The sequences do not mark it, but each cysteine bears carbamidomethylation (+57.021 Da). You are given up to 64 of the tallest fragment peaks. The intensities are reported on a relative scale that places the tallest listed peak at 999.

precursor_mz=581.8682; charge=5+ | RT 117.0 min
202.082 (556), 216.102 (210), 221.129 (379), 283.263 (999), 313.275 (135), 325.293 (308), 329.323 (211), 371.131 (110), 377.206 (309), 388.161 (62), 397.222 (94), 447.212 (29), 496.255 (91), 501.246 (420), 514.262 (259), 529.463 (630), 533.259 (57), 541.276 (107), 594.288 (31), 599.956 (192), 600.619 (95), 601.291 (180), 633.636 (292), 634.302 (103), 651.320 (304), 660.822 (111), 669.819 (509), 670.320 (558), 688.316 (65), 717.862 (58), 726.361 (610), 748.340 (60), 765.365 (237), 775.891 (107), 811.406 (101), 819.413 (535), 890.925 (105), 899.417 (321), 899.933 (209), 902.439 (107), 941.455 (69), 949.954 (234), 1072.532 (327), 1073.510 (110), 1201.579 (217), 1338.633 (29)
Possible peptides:
#1 SNWEAGNTFTCSVLHEGLHNHHTEK (very high)
Formula: C124H181N39O41S; Calculated mass: 2904.2998 Da; Error: +1.7 ppm; Backbone bonds with an ion: 15 of 24; Precursor neutral mass: 2904.305 Da; Order not shown by the fragments: S1-N2, E4-F9, G17-L18, T23-K25
Peak assignments:
m/z 726.361: y12^2
m/z 670.320: y11^2 iso1
m/z 202.082: b2
m/z 819.413: y14^2
m/z 669.819: y11^2
m/z 1072.532: y9
m/z 899.417: y15^2
m/z 377.206: y3
m/z 651.320: y5
m/z 633.636: y16^3
m/z 514.262: y4
m/z 765.365: y6
m/z 949.954: y16^2
m/z 1201.579: y10
m/z 599.956: y15^3
m/z 601.291: y10^2
m/z 660.822: y11-18^2
m/z 371.131: b3-17
m/z 775.891: y13^2
m/z 902.439: y7
m/z 890.925: y15-17^2
m/z 634.302: y5-17
m/z 496.255: y4-18
m/z 388.161: b3
m/z 748.340: y6-17
m/z 1338.633: y11

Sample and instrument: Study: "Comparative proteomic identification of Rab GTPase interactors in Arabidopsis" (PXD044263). The sample material stems from Arabidopsis thaliana. The sample: strain: Col-0; material: roots; treatment: naphthyl acetic acid; dose: 5 µM; time: 3 days after treatment (17 days growth); medium: 0.3x Murashige and Skoog, 1% sucrose, liquid; extract: anti-GFP co-immunoprecipitation of crosslinked microsomes. Digestion was done with trypsin. MS used: Q Exactive.